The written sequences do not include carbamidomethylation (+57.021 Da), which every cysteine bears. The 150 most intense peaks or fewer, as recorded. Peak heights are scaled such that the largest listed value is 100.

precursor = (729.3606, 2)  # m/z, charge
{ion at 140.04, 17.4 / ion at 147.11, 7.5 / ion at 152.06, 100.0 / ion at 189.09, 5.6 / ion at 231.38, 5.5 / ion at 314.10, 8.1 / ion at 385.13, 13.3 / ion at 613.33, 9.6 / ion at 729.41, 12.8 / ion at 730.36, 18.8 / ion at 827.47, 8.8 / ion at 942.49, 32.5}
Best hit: ESDALDTLHDTIK
Confidence in the match: 90%
Mods: none
Chemical formula: C61H100N16O25
Mass error: +1.4 ppm
Protein match: Eukaryotic translation initiation factor 3 subunit A (egl-45, P34339)
Order not fixed by the main ion series: E1-L5, T7-L8, H9-I12
Ions assigned:
147.11 → y1
613.33 → y5
827.47 → y7
942.49 → y8
314.10 → b3-H2O
385.13 → b4-H2O
189.09 → a2

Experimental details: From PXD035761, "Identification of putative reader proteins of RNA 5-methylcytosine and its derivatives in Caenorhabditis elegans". Sample origin: Caenorhabditis elegans. Conditions of this sample: material: whole worm lysate, RNA bait pulldown; time: gravid adult; medium: NGM plates with E. coli HB101. The proteins were cleaved with trypsin. The mass spectrometer was Q Exactive. Fragment m/z values are singly charged equivalents where a charge could be assigned, and as recorded otherwise.